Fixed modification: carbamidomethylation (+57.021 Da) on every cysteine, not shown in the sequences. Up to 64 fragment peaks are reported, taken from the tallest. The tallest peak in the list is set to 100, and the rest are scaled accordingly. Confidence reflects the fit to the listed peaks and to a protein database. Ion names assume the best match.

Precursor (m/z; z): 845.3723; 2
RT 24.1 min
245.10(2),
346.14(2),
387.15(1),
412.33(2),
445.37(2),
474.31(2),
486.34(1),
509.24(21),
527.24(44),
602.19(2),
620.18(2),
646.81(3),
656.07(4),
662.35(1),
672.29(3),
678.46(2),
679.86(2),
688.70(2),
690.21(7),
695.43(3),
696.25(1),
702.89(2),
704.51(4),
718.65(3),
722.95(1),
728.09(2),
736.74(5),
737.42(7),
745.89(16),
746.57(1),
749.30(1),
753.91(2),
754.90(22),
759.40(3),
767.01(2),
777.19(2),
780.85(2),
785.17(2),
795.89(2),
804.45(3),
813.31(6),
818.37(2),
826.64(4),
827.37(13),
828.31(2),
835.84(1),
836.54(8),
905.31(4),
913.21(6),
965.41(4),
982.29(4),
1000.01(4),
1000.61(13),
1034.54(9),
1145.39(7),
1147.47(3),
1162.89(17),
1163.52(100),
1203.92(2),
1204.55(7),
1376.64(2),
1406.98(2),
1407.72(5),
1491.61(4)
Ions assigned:
* 527.24 = y4
* 1000.61 = y8
* 1147.47 = y9
* 1204.55 = y10
* 1376.64 = y12
* 795.89 = y14 2+
* 690.21 = b7
* 777.19 = b8
* 905.31 = b9
* 1034.54 = b10
* 1163.52 = b11
* 1407.72 = b13
* 754.90 = b14 2+
* 509.24 = y4-H2O
* 672.29 = b7-H2O
* 759.40 = b8-H2O
* 1145.39 = b11-H2O
* 836.54 = precursor-H2O 2+
Peptide matches:
- VVDGDGFSKEEPM[+15.9949]TY - 0.99
Formula: C73H108N16O28S; Intensity explained: 62%; Peptide ends: one end was not made by the enzyme; Stretches of unproven order: V2-D3, G4-D5, P12-M13

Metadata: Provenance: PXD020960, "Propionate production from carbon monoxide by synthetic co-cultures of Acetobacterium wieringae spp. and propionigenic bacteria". Organisms in this study: Acetobacterium wieringae and Anaerotignum neopropionicum DSM 3847. The sample: strain: Acetobacterium wieringae strain JM + Anaerotignum neopropionicum DSM 3847; material: cell pellet; treatment: carbon monoxide with 20 mM acetate; medium: basal medium with 1 mM formate, 0.1 g/L yeast extract, 20 mM acetate, CO/N2/CO2 (50:30:20) headspace; time: day 15; extract: SDS lysate, in-gel trypsin digest; fraction: gel slice 3. Digestion was done with trypsin. These are CID spectra acquired on LTQ Orbitrap. Fragment m/z values are accurate only to about 0.5.